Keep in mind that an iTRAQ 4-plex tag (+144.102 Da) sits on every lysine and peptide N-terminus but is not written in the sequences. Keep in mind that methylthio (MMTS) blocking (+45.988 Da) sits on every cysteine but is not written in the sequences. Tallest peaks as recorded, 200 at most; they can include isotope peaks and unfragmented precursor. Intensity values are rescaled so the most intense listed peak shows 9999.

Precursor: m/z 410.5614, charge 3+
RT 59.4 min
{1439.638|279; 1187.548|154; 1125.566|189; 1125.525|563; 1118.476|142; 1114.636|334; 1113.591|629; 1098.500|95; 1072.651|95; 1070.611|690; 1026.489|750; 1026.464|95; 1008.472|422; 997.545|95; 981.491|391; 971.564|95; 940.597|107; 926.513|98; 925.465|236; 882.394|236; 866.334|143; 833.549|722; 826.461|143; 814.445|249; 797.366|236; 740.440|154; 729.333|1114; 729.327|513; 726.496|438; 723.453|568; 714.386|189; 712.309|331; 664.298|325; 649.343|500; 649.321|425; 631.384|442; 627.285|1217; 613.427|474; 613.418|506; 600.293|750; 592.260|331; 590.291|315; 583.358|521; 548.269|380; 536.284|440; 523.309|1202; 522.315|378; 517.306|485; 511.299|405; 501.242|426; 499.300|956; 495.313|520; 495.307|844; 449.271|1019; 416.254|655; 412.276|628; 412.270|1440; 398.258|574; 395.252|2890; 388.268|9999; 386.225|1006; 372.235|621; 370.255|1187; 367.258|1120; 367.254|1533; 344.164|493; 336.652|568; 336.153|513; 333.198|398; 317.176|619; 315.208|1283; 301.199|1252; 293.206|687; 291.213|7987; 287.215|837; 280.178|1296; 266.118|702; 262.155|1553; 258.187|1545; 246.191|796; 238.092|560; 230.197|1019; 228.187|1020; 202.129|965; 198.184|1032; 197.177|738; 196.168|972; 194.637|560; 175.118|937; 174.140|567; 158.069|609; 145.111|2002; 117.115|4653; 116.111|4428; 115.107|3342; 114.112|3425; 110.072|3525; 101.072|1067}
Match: LHQCGLPK [high]
Formula: C48[13C]6H92N14[15N]2O12S2; Calculated monoisotopic mass: 1228.6664 Da; Intensity explained: 51%; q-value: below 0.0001; From protein: DNA-directed RNA polymerase subunit beta' (rpoC, A0A179B8W5); Organism: Acidithiobacillus ferrooxidans; Precursor neutral mass: 1228.662 Da
Identified fragments:
* 291.21 = y1
* 388.27 = y2
* 194.64 = y2^2
* 395.25 = b2
* 523.31 = b3
* 262.16 = b3^2
* 336.65 = b4^2
* 729.33 = b5
* 370.26 = y2-H2O
* 712.31 = b5-NH3
* 230.20 = a1
* 367.26 = a2
* 495.31 = a3
* 101.07 = immonium Q
* 110.07 = immonium H
* 114.11 = reporter
* 115.11 = reporter
* 116.11 = reporter
* 117.12 = reporter

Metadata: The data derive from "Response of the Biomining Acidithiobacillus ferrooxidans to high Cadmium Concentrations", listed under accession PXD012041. The biological source of the sample is Acidithiobacillus ferrooxidans ATCC 53993. enzyme=trypsin. For these measurements the instrument was TripleTOF 5600.